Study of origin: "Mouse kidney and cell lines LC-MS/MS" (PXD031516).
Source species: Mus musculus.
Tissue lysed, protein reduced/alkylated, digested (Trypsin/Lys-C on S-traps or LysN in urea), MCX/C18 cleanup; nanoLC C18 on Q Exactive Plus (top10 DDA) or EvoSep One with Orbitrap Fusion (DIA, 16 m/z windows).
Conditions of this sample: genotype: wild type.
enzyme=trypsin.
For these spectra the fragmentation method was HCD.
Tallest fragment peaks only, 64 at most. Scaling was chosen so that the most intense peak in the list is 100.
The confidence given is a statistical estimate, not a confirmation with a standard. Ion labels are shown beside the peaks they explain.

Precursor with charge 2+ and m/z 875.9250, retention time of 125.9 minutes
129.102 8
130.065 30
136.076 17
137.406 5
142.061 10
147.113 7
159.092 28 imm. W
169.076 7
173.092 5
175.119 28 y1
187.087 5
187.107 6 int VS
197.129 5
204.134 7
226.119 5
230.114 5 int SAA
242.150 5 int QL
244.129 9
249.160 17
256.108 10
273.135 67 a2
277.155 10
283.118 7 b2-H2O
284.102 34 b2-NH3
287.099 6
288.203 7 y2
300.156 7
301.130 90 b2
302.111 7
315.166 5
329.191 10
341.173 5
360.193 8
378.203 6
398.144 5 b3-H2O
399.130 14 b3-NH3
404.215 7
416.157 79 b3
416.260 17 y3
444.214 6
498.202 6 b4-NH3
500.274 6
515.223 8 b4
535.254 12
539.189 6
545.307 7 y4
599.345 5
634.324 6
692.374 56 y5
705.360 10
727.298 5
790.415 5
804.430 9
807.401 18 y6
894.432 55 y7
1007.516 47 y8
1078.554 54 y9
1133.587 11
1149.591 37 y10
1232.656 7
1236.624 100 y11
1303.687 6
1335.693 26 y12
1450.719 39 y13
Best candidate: NWDVSAALSDFEQLR
Conf.: 99%
Next best: none in contention
PTMs: none
Elemental formula: C77H115N21O26
Precursor error: +1.8 ppm
Intensity explained: 73%
Bonds covered: 13 of 14
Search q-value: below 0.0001
Protein match: OTU domain-containing protein 7B (Otud7b, B2RUR8)
Protein positions: 31-45